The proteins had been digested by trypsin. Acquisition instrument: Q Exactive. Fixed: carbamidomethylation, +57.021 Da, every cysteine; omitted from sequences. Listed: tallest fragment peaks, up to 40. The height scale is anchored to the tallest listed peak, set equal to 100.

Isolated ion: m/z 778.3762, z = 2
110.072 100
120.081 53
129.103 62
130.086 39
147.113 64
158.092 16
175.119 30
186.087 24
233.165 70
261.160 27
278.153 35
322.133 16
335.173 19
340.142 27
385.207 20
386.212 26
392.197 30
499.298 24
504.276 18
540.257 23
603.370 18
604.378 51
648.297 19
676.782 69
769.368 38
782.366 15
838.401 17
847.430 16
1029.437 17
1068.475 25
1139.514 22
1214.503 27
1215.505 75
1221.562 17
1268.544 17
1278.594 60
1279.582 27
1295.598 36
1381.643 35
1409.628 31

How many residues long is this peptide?
It contains 14 residues.

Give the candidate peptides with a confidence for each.
FLSEVRDESTGGMK 0.99

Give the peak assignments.
imm. F 120.081 | y1-H2O 129.103 | y1-NH3 130.086 | y1 147.113 | a2 233.165 | b2 261.160 | y2 278.153 | y3 335.173 | y4 392.197 | y10^2+ 540.257 | y12^2+ 648.297 | precursor-H2O^2+ 769.368 | b7 847.430 | b11 1221.562 | b12 1278.594 | y12 1295.598 | a13 1381.643 | b13 1409.628

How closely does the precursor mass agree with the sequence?
The calculated value is m/z 778.3747, and the resulting error is +2.0 ppm.

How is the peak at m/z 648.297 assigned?
m/z 648.297 is y12^2+: the last 12 residues (SEVRDESTGGMK), charge 2+.

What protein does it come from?
Type II secretion system protein F domain protein (MXAN_4650, Q1D3F7), residues 36 to 49.